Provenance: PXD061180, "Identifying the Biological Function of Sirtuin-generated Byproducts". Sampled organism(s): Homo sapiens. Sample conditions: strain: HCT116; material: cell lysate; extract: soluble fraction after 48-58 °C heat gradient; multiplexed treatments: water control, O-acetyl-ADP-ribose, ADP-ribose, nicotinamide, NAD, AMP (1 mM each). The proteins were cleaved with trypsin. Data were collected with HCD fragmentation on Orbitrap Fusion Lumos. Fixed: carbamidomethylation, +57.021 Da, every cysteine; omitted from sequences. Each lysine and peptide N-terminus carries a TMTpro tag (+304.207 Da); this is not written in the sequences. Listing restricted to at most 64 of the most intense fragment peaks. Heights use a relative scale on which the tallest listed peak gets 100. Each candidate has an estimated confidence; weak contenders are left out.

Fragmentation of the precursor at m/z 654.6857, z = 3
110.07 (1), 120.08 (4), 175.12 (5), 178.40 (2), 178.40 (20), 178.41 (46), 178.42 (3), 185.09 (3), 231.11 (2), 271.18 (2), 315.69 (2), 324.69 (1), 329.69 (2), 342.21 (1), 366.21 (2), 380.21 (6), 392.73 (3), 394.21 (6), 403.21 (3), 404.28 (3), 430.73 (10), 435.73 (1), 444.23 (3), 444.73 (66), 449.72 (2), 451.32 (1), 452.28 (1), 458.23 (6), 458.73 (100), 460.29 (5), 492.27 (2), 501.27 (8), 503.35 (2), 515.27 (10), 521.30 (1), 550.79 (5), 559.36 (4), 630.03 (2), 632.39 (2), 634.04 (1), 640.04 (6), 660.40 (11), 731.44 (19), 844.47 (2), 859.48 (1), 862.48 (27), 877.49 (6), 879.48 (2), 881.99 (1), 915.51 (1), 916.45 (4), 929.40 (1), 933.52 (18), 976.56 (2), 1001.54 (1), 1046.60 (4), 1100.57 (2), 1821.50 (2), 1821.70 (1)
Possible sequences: {"FS(-18.01)HEEIAMATVTALR": "moderate"}
Precursor neutral mass: 1961.035 Da
Assigned peaks: {"imm(H)": 110.07, "imm(F)": 120.08, "y1": 175.12, "y2-NH3": 271.18, "b3^2": 329.69, "y3-NH3": 342.21, "b4^2": 394.21, "b5-H2O^2": 449.72, "b1": 452.28, "b5^2": 458.73, "y4": 460.29, "b6^2": 515.27, "b2": 521.30, "b7^2": 550.79, "y5": 559.36, "y6": 660.40, "y7": 731.44, "y8-H2O": 844.47, "y8": 862.48, "y9-H2O": 915.51, "b5": 916.45, "y9": 933.52, "y10": 1046.60, "b7": 1100.57}